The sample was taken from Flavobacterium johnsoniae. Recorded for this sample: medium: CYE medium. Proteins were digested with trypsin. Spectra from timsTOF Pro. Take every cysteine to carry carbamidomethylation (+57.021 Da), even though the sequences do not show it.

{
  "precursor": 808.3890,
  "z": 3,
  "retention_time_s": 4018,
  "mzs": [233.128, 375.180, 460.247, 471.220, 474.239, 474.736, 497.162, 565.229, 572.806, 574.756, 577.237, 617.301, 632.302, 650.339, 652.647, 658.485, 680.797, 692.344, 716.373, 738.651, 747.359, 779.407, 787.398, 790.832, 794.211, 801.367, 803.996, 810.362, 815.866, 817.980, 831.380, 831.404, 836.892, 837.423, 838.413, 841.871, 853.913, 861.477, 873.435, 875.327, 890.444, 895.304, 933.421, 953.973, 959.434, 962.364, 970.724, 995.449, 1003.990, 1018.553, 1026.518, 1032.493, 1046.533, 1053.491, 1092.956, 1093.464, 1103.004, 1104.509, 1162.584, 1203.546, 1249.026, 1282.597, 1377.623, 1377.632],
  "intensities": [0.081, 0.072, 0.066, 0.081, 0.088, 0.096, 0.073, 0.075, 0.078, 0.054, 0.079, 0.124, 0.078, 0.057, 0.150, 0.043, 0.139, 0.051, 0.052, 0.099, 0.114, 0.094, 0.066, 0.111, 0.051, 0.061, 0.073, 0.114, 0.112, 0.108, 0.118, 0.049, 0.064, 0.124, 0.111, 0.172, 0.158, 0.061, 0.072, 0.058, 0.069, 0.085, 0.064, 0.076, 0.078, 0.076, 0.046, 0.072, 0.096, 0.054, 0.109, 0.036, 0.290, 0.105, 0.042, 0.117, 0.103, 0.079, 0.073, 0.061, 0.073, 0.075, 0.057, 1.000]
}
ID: KMN(deam)AMISLGVPYSAQDVENAQR
Estimated confidence: moderate, 75%
Peak annotations: 471.22 -> y8-H2O++, 474.24 -> b9++, 577.24 -> b5+, 617.30 -> y5+, 680.80 -> y12-NH3++, 716.37 -> y6+, 831.40 -> y7+, 873.44 -> b8-NH3+, 890.44 -> b8+, 1046.53 -> b10+, 1377.63 -> y12+